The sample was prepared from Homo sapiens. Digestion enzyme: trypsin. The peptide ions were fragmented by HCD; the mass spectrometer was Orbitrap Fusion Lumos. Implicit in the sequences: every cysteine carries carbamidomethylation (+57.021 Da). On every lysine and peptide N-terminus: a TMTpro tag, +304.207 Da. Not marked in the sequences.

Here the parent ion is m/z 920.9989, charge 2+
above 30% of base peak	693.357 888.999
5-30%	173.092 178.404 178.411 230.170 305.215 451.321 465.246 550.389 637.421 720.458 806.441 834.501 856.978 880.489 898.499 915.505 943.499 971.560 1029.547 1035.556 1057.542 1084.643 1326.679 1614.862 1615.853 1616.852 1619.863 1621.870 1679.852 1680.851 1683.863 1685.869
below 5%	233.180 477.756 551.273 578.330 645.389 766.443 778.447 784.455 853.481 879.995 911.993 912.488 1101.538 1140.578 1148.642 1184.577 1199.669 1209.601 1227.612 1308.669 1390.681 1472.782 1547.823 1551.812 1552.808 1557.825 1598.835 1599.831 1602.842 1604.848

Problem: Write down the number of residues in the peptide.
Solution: Residue count: 10.

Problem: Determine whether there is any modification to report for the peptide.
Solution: Yes. Mods: oxidation on M7.

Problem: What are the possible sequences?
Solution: CLDIHNM[Oxidation]SVK [99%]

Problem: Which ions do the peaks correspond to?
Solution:
y1	451.321
y2	550.389
y3	637.421
y4	784.455
y5	898.499
y6	1035.556
y7	1148.642
b1	465.246
b2	578.330
b3	693.357
b4	806.441
b5	943.499
b6	1057.542
b9	1390.681
y4-CH4SO	720.458
y4-H2O	766.443
y5-CH4SO	834.501
y5-H2O	880.489
y6-CH4SO	971.560
y7-CH4SO	1084.643
y8-CH4SO	1199.669
b7-CH4SO	1140.578
b8-CH4SO	1227.612
b9-CH4SO	1326.679
a4	778.447
a5	915.505
a6	1029.547
p-CH4SO++	888.999
p-H2O++	911.993
p-NH3++	912.488
intact tag	305.215

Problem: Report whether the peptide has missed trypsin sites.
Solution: The peptide contains none.

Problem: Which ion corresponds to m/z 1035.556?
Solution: The ion observed at m/z 1035.556 is y6. It represents the last 6 residues (HNMSVK), charge 1+.